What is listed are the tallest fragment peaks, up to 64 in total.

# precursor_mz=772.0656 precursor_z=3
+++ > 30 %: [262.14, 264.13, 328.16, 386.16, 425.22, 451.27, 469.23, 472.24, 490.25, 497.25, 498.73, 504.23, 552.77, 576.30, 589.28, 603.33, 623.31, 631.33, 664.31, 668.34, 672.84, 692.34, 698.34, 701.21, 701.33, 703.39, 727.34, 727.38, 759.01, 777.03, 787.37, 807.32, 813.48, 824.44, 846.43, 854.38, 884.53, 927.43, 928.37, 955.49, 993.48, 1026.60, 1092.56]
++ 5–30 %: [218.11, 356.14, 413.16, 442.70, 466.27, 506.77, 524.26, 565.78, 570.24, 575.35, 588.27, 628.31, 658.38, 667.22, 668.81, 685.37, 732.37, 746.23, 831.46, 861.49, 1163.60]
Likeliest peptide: LLPEEIEGAQAAVFNEIDDLK
Posterior probability: 90%
Modified residues: none
Molecular formula: C103H164N24O36
Error: +0.4 ppm
Intensity explained: 26%
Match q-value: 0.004
Observed mass: 2313.175 Da
Ions assigned: 328.16 = int. GAQA, 386.16 = int. EGAQ, 469.23 = int. LPEE, 472.24 = y(4)-18, 490.25 = y(4), 497.25 = y(8)(2+), 603.33 = y(5), 672.84 = y(12)-18(2+), 732.37 = y(6), 824.44 = b(7), 846.43 = y(7), 993.48 = y(8), 1092.56 = y(9), 1163.60 = y(10)

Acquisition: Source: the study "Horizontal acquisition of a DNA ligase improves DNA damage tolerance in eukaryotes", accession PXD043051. Sample source (organism): Adineta vaga. The sample: material: whole animal soluble protein extract. Digestion of the proteins employed trypsin. Measurements were performed with timsTOF Pro as the instrument.